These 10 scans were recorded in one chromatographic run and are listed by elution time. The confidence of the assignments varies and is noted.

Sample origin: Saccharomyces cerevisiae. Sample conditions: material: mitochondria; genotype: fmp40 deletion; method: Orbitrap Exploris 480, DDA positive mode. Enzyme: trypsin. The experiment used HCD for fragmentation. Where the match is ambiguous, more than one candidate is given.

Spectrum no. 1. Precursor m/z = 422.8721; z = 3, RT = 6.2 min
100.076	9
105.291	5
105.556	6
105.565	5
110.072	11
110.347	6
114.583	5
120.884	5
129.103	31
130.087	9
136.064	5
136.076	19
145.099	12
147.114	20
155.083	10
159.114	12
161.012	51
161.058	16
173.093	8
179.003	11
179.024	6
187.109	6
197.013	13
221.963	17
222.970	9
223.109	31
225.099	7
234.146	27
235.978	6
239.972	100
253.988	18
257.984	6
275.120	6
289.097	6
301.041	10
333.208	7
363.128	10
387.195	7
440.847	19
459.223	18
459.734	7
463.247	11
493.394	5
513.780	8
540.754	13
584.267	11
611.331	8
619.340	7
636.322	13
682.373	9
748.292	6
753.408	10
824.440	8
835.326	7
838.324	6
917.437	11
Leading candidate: VSYGSHSSEVSK
Confidence: confident
Mods: none; Formula: C53H83N15O21; Calculated mass: 1265.5888 Da; Protein's organism: Saccharomyces cerevisiae
Assignments:
100.076	9	n/a
105.291	5	n/a
105.556	6	n/a
105.565	5	n/a
110.072	11	imm. H
110.347	6	n/a
114.583	5	n/a
120.884	5	n/a
129.103	31	y1-H2O
130.087	9	y1-NH3
136.064	5	n/a
136.076	19	imm. Y
145.099	12	n/a
147.114	20	y1
155.083	10	n/a
159.114	12	a2
161.012	51	n/a
161.058	16	n/a
173.093	8	n/a
179.003	11	n/a
179.024	6	n/a
187.109	6	b2
197.013	13	n/a
221.963	17	n/a
222.970	9	n/a
223.109	31	n/a
225.099	7	n/a
234.146	27	y2
235.978	6	n/a
239.972	100	n/a
253.988	18	n/a
257.984	6	n/a
275.120	6	n/a
289.097	6	n/a
301.041	10	n/a
333.208	7	n/a
363.128	10	n/a
387.195	7	y7²⁺
440.847	19	n/a
459.223	18	y9²⁺
459.734	7	n/a
463.247	11	n/a
493.394	5	n/a
513.780	8	n/a
540.754	13	y10²⁺
584.267	11	y11²⁺
611.331	8	n/a
619.340	7	n/a
636.322	13	y6
682.373	9	n/a
748.292	6	n/a
753.408	10	n/a
824.440	8	n/a
835.326	7	n/a
838.324	6	n/a
917.437	11	y9

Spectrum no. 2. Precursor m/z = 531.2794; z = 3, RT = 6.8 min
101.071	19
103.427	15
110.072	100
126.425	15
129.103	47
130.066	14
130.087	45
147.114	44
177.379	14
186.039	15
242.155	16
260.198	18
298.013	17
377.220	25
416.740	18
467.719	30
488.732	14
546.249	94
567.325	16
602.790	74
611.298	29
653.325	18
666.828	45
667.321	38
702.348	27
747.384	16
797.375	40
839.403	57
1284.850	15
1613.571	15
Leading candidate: IREESSHHDLQIK
Confidence: confident
Mods: none; Formula: C67H110N22O23; Calculated mass: 1590.8114 Da; Protein's organism: Saccharomyces cerevisiae
Assignments:
101.071	19	imm. Q
103.427	15	n/a
110.072	100	imm. H
126.425	15	n/a
129.103	47	y1-H2O
130.066	14	n/a
130.087	45	y1-NH3
147.114	44	y1
177.379	14	n/a
186.039	15	n/a
242.155	16	n/a
260.198	18	y2
298.013	17	n/a
377.220	25	y6²⁺
416.740	18	n/a
467.719	30	n/a
488.732	14	b8²⁺
546.249	94	b9²⁺
567.325	16	n/a
602.790	74	b10²⁺
611.298	29	n/a
653.325	18	n/a
666.828	45	b11²⁺
667.321	38	n/a
702.348	27	b6
747.384	16	n/a
797.375	40	n/a
839.403	57	b7
1284.850	15	n/a
1613.571	15	n/a

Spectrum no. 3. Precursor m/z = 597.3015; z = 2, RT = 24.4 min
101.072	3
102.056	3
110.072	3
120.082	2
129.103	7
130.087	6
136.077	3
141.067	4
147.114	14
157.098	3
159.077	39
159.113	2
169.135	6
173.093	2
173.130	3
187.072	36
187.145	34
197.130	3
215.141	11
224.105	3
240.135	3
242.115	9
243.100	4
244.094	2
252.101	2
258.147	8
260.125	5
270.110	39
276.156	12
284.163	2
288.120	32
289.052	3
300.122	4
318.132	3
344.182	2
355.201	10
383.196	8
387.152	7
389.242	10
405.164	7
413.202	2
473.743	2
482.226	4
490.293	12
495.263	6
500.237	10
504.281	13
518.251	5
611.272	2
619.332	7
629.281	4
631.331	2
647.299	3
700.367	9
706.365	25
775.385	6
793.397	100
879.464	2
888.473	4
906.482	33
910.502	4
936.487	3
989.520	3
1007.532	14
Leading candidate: DATLSSETLEK
Confidence: confident
Mods: none; Formula: C49H84N12O22; Calculated mass: 1192.5823 Da; Protein's organism: Saccharomyces cerevisiae
Assignments:
101.072	3	n/a
102.056	3	imm. E
110.072	3	n/a
120.082	2	n/a
129.103	7	y1-H2O
130.087	6	y1-NH3
136.077	3	n/a
141.067	4	n/a
147.114	14	y1
157.098	3	n/a
159.077	39	a2
159.113	2	n/a
169.135	6	n/a
173.093	2	internal AT
173.130	3	n/a
187.072	36	b2
187.145	34	internal TL-CO
197.130	3	internal TL-H2O
215.141	11	internal TL
224.105	3	n/a
240.135	3	n/a
242.115	9	n/a
243.100	4	n/a
244.094	2	n/a
252.101	2	n/a
258.147	8	y2-H2O
260.125	5	a3
270.110	39	b3-H2O
276.156	12	y2
284.163	2	n/a
288.120	32	b3
289.052	3	n/a
300.122	4	internal SET-H2O
318.132	3	internal SET
344.182	2	internal ETL
355.201	10	n/a
383.196	8	b4-H2O
387.152	7	n/a
389.242	10	y3
405.164	7	internal SSET
413.202	2	n/a
473.743	2	n/a
482.226	4	n/a
490.293	12	y4
495.263	6	y9-H2O²⁺
500.237	10	n/a
504.281	13	n/a
518.251	5	n/a
611.272	2	n/a
619.332	7	y5
629.281	4	n/a
631.331	2	n/a
647.299	3	n/a
700.367	9	n/a
706.365	25	y6
775.385	6	y7-H2O
793.397	100	y7
879.464	2	n/a
888.473	4	y8-H2O
906.482	33	y8
910.502	4	n/a
936.487	3	n/a
989.520	3	y9-H2O
1007.532	14	y9

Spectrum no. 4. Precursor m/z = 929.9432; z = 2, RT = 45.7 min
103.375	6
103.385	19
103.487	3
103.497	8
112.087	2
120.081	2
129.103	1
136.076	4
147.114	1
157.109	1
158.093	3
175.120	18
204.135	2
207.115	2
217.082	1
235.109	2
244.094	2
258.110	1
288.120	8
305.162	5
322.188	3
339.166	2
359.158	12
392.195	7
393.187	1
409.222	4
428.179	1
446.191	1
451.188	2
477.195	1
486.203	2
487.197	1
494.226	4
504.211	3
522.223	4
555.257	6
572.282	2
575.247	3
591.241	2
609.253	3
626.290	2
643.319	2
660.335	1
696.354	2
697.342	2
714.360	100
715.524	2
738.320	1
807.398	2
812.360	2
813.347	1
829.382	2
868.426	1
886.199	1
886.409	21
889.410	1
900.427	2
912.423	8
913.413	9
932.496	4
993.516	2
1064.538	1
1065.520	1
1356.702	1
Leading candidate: ENLM[Oxidation]YQASVFNQDVGK
Confidence: probable
Mods: oxidation on M4; Formula: C80H123N21O28S; Calculated mass: 1857.8567 Da; Protein's organism: Saccharomyces cerevisiae
Assignments:
103.375	6	n/a
103.385	19	n/a
103.487	3	n/a
103.497	8	n/a
112.087	2	n/a
120.081	2	imm. F
129.103	1	y1-H2O
136.076	4	imm. Y
147.114	1	y1
157.109	1	n/a
158.093	3	n/a
175.120	18	n/a
204.135	2	y2
207.115	2	n/a
217.082	1	n/a
235.109	2	n/a
244.094	2	b2
258.110	1	n/a
288.120	8	n/a
305.162	5	n/a
322.188	3	n/a
339.166	2	b3-H2O
359.158	12	n/a
392.195	7	n/a
393.187	1	n/a
409.222	4	n/a
428.179	1	n/a
446.191	1	n/a
451.188	2	n/a
477.195	1	n/a
486.203	2	b4-H2O
487.197	1	n/a
494.226	4	n/a
504.211	3	b4
522.223	4	n/a
555.257	6	n/a
572.282	2	n/a
575.247	3	n/a
591.241	2	n/a
609.253	3	n/a
626.290	2	n/a
643.319	2	n/a
660.335	1	y6
696.354	2	n/a
697.342	2	n/a
714.360	100	n/a
715.524	2	n/a
738.320	1	n/a
807.398	2	y7
812.360	2	n/a
813.347	1	n/a
829.382	2	n/a
868.426	1	n/a
886.199	1	n/a
886.409	21	n/a
889.410	1	b8-CH4SO
900.427	2	n/a
912.423	8	n/a
913.413	9	n/a
932.496	4	n/a
993.516	2	y9
1064.538	1	y10
1065.520	1	n/a
1356.702	1	n/a

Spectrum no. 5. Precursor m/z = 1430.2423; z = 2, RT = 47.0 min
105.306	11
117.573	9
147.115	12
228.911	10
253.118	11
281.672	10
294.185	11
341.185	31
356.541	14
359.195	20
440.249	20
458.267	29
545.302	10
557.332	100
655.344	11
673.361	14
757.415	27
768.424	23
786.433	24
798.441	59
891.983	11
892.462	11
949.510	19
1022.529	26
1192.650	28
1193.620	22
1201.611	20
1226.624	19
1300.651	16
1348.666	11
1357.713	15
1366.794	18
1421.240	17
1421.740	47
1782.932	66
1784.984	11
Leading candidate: SLSAVSQLYQPENHLGLHQAEPAEIK
Confidence: confident
Mods: none; Formula: C126H199N35O41; Calculated mass: 2858.4563 Da; Protein's organism: Saccharomyces cerevisiae
Assignments:
105.306	11	n/a
117.573	9	n/a
147.115	12	y1
228.911	10	n/a
253.118	11	n/a
281.672	10	n/a
294.185	11	n/a
341.185	31	b4-H2O
356.541	14	n/a
359.195	20	b4
440.249	20	b5-H2O
458.267	29	b5
545.302	10	b6
557.332	100	y5
655.344	11	b7-H2O
673.361	14	b7
757.415	27	y7
768.424	23	b8-H2O
786.433	24	b8
798.441	59	n/a
891.983	11	y16²⁺
892.462	11	n/a
949.510	19	b9
1022.529	26	y9
1192.650	28	y11
1193.620	22	n/a
1201.611	20	y21²⁺
1226.624	19	n/a
1300.651	16	b24²⁺
1348.666	11	b25-NH3²⁺
1357.713	15	n/a
1366.794	18	n/a
1421.240	17	precursor-H2O²⁺
1421.740	47	precursor-NH3²⁺
1782.932	66	y16
1784.984	11	n/a

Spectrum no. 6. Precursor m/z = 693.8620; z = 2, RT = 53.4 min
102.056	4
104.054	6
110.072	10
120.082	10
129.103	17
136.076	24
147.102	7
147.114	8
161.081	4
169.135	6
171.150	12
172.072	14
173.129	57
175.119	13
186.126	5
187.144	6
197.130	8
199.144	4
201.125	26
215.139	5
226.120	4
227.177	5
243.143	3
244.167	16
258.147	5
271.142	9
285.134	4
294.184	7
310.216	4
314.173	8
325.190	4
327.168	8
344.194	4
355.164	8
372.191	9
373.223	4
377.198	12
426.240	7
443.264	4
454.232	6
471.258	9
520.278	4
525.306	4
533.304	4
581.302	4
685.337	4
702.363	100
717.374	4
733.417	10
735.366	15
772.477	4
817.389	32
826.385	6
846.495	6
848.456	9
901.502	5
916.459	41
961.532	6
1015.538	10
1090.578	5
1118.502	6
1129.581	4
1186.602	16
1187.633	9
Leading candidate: SLGNVVDPIDMAR
Confidence: confident
Mods: none; Formula: C58H99N17O20S; Calculated mass: 1385.6973 Da; Protein's organism: Saccharomyces cerevisiae
Assignments:
102.056	4	n/a
104.054	6	imm. M
110.072	10	n/a
120.082	10	n/a
129.103	17	n/a
136.076	24	n/a
147.102	7	n/a
147.114	8	n/a
161.081	4	n/a
169.135	6	n/a
171.150	12	internal VV-CO
172.072	14	internal GN
173.129	57	a2
175.119	13	y1
186.126	5	n/a
187.144	6	n/a
197.130	8	n/a
199.144	4	internal VV
201.125	26	b2
215.139	5	n/a
226.120	4	n/a
227.177	5	n/a
243.143	3	n/a
244.167	16	n/a
258.147	5	b3
271.142	9	internal GNV
285.134	4	n/a
294.184	7	n/a
310.216	4	n/a
314.173	8	internal VVD
325.190	4	n/a
327.168	8	n/a
344.194	4	a4
355.164	8	b4-NH3
372.191	9	b4
373.223	4	n/a
377.198	12	y3
426.240	7	n/a
443.264	4	a5
454.232	6	b5-NH3
471.258	9	b5
520.278	4	n/a
525.306	4	n/a
533.304	4	n/a
581.302	4	n/a
685.337	4	precursor-NH3²⁺
702.363	100	y6
717.374	4	n/a
733.417	10	n/a
735.366	15	n/a
772.477	4	n/a
817.389	32	y7
826.385	6	n/a
846.495	6	n/a
848.456	9	n/a
901.502	5	n/a
916.459	41	y8
961.532	6	n/a
1015.538	10	y9
1090.578	5	n/a
1118.502	6	n/a
1129.581	4	y10
1186.602	16	y11
1187.633	9	n/a

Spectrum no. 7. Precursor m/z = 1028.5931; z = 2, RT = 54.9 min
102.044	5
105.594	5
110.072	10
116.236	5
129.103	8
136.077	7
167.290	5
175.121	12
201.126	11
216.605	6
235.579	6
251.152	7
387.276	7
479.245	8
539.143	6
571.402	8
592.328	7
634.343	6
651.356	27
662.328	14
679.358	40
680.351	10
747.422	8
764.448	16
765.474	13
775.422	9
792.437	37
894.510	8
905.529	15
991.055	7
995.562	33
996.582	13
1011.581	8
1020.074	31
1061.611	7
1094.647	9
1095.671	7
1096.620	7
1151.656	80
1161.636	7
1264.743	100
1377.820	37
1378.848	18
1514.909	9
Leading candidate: SLINNHIIGVTEGHLAVLR
Confidence: confident
Mods: none; Formula: C91H154N28O26; Calculated mass: 2055.1589 Da; Protein's organism: Saccharomyces cerevisiae
Assignments:
102.044	5	n/a
105.594	5	n/a
110.072	10	imm. H
116.236	5	n/a
129.103	8	n/a
136.077	7	n/a
167.290	5	n/a
175.121	12	y1
201.126	11	b2
216.605	6	n/a
235.579	6	n/a
251.152	7	internal HI
387.276	7	y3
479.245	8	n/a
539.143	6	n/a
571.402	8	y5
592.328	7	n/a
634.343	6	n/a
651.356	27	n/a
662.328	14	b6-NH3
679.358	40	b6
680.351	10	n/a
747.422	8	n/a
764.448	16	a7
765.474	13	y7
775.422	9	b7-NH3
792.437	37	b7
894.510	8	y8
905.529	15	b8
991.055	7	n/a
995.562	33	y9
996.582	13	n/a
1011.581	8	n/a
1020.074	31	precursor-NH3²⁺
1061.611	7	b10
1094.647	9	y10
1095.671	7	n/a
1096.620	7	n/a
1151.656	80	y11
1161.636	7	n/a
1264.743	100	y12
1377.820	37	y13
1378.848	18	n/a
1514.909	9	y14

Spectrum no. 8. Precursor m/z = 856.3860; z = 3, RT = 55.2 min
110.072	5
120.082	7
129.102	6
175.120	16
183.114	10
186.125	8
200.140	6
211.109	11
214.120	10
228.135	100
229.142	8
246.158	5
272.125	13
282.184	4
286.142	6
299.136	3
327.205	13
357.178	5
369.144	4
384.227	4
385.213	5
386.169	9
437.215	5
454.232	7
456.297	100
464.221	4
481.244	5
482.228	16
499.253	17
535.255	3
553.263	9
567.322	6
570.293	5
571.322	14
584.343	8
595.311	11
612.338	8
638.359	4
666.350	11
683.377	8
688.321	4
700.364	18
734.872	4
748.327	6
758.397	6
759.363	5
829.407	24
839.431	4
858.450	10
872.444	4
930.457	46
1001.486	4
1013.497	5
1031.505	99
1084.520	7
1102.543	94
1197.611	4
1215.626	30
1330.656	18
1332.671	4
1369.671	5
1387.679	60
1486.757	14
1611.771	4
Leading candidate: KEM[Oxidation]EVDPSNMNFQELANHFDR
Confidence: likely
Alternative assignments: KEMEVDPSNM[Oxidation]NFQELANHFDR (unlikely)
The fragments leave the site open.
Protein's organism: Saccharomyces cerevisiae
Assignments (best match):
110.072	5	imm. H
120.082	7	imm. F
129.102	6	n/a
175.120	16	y1
183.114	10	n/a
186.125	8	n/a
200.140	6	n/a
211.109	11	n/a
214.120	10	n/a
228.135	100	n/a
229.142	8	n/a
246.158	5	n/a
272.125	13	n/a
282.184	4	n/a
286.142	6	n/a
299.136	3	n/a
327.205	13	n/a
357.178	5	n/a
369.144	4	n/a
384.227	4	n/a
385.213	5	n/a
386.169	9	n/a
437.215	5	y3
454.232	7	n/a
456.297	100	n/a
464.221	4	n/a
481.244	5	n/a
482.228	16	n/a
499.253	17	n/a
535.255	3	n/a
553.263	9	n/a
567.322	6	n/a
570.293	5	n/a
571.322	14	n/a
584.343	8	n/a
595.311	11	n/a
612.338	8	n/a
638.359	4	n/a
666.350	11	n/a
683.377	8	n/a
688.321	4	y5
700.364	18	n/a
734.872	4	n/a
748.327	6	b6
758.397	6	n/a
759.363	5	y6
829.407	24	n/a
839.431	4	n/a
858.450	10	n/a
872.444	4	y7
930.457	46	n/a
1001.486	4	y8
1013.497	5	n/a
1031.505	99	n/a
1084.520	7	n/a
1102.543	94	n/a
1197.611	4	n/a
1215.626	30	n/a
1330.656	18	n/a
1332.671	4	n/a
1369.671	5	n/a
1387.679	60	n/a
1486.757	14	n/a
1611.771	4	n/a

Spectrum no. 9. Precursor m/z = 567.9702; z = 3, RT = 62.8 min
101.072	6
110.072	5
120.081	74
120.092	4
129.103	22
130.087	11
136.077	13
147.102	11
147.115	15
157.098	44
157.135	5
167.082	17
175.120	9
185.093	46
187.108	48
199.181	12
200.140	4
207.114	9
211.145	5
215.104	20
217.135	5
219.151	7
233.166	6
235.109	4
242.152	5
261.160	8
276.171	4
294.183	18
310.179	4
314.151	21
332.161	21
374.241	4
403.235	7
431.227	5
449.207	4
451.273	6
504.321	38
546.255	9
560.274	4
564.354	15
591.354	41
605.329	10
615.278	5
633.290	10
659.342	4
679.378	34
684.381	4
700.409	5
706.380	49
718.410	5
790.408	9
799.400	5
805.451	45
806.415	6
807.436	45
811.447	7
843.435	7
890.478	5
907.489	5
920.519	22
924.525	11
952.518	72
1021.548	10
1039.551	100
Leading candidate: KFLDTLANDYFLNK
Confidence: probable
Mods: none; Formula: C80H120N18O23; Calculated mass: 1700.8774 Da; Protein's organism: Saccharomyces cerevisiae
Assignments:
101.072	6	n/a
110.072	5	n/a
120.081	74	imm. F
120.092	4	n/a
129.103	22	y1-H2O
130.087	11	y1-NH3
136.077	13	imm. Y
147.102	11	n/a
147.115	15	y1
157.098	44	n/a
157.135	5	n/a
167.082	17	n/a
175.120	9	n/a
185.093	46	n/a
187.108	48	n/a
199.181	12	n/a
200.140	4	n/a
207.114	9	n/a
211.145	5	n/a
215.104	20	n/a
217.135	5	n/a
219.151	7	n/a
233.166	6	n/a
235.109	4	n/a
242.152	5	n/a
261.160	8	y2
276.171	4	b2
294.183	18	n/a
310.179	4	n/a
314.151	21	n/a
332.161	21	n/a
374.241	4	y3
403.235	7	n/a
431.227	5	n/a
449.207	4	n/a
451.273	6	n/a
504.321	38	n/a
546.255	9	n/a
560.274	4	n/a
564.354	15	n/a
591.354	41	n/a
605.329	10	b5
615.278	5	n/a
633.290	10	n/a
659.342	4	n/a
679.378	34	n/a
684.381	4	y5
700.409	5	b6-H2O
706.380	49	n/a
718.410	5	b6
790.408	9	n/a
799.400	5	y6
805.451	45	n/a
806.415	6	n/a
807.436	45	n/a
811.447	7	n/a
843.435	7	n/a
890.478	5	n/a
907.489	5	n/a
920.519	22	n/a
924.525	11	n/a
952.518	72	n/a
1021.548	10	n/a
1039.551	100	n/a

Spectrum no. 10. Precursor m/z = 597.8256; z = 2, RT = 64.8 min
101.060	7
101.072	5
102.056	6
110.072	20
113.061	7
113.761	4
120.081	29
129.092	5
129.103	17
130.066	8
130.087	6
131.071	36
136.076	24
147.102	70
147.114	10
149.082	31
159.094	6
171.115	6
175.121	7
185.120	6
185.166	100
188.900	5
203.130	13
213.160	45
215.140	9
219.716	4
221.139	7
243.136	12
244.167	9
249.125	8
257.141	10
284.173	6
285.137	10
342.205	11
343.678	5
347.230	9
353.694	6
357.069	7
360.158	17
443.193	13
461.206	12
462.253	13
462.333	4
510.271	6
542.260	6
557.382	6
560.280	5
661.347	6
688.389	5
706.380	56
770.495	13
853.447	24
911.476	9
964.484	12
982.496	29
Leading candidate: VIEFPFDTVK
Confidence: confident
Mods: none; Formula: C58H87N11O16; Calculated mass: 1193.6332 Da; Protein's organism: Saccharomyces cerevisiae
Assignments:
101.060	7	n/a
101.072	5	n/a
102.056	6	imm. E
110.072	20	n/a
113.061	7	n/a
113.761	4	n/a
120.081	29	imm. F
129.092	5	n/a
129.103	17	y1-H2O
130.066	8	n/a
130.087	6	y1-NH3
131.071	36	n/a
136.076	24	n/a
147.102	70	n/a
147.114	10	y1
149.082	31	n/a
159.094	6	n/a
171.115	6	n/a
175.121	7	n/a
185.120	6	n/a
185.166	100	a2
188.900	5	n/a
203.130	13	n/a
213.160	45	b2
215.140	9	internal IE-CO
219.716	4	n/a
221.139	7	n/a
243.136	12	internal IE
244.167	9	n/a
249.125	8	n/a
257.141	10	n/a
284.173	6	n/a
285.137	10	n/a
342.205	11	b3
343.678	5	n/a
347.230	9	y3
353.694	6	y6²⁺
357.069	7	n/a
360.158	17	internal PFD
443.193	13	n/a
461.206	12	internal PFDT
462.253	13	y4
462.333	4	n/a
510.271	6	n/a
542.260	6	n/a
557.382	6	n/a
560.280	5	n/a
661.347	6	n/a
688.389	5	n/a
706.380	56	y6
770.495	13	n/a
853.447	24	y7
911.476	9	n/a
964.484	12	y8-H2O
982.496	29	y8